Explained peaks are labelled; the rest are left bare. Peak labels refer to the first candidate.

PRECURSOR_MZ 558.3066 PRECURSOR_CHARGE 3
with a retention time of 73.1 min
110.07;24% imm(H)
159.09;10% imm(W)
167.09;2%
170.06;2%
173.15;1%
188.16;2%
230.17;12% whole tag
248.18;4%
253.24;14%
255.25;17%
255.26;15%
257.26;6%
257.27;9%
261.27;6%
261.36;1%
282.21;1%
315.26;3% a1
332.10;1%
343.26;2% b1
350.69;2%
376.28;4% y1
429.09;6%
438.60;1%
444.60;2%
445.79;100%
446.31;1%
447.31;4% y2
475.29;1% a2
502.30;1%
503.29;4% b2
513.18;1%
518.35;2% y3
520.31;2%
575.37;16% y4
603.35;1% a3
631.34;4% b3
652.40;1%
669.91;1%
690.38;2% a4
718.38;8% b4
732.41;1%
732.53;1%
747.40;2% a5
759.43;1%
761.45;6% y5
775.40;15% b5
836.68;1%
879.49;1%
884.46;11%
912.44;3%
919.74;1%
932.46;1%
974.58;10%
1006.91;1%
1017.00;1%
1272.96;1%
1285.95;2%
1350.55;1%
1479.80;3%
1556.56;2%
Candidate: [TMT6plex]-LC[Carbamidomethyl]QSGHWGAAK[TMT6plex]
Conf.: 0.99
Could also be: n/a
Molecular formula: C68[13C]8H119N19[15N]2O19S; Mass error: +3.5 ppm; Intensity explained: 34%; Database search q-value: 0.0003; Neutral mass: 1671.898 Da

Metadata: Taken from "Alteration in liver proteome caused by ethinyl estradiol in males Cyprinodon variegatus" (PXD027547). The material is from Cyprinodon variegatus. Liver proteins extracted in urea/thiourea/CHAPS by sonication, acetone precipitated, trypsin digested, TMT10-plex labelled, pooled, high-pH reversed-phase fractionated into 8 fractions; nanoLC (EASY-nLC) ESI-MS/MS on LTQ Orbitrap Elite. Experimental condition: run type: fraction series; material: liver; sex: male; TMT mix: 5 ethinyl estradiol 100 ng/L pools and 5 solvent control (DMSO) pools; time: 7 days exposure. The proteins were cleaved with trypsin. Instrument | LTQ Orbitrap Elite.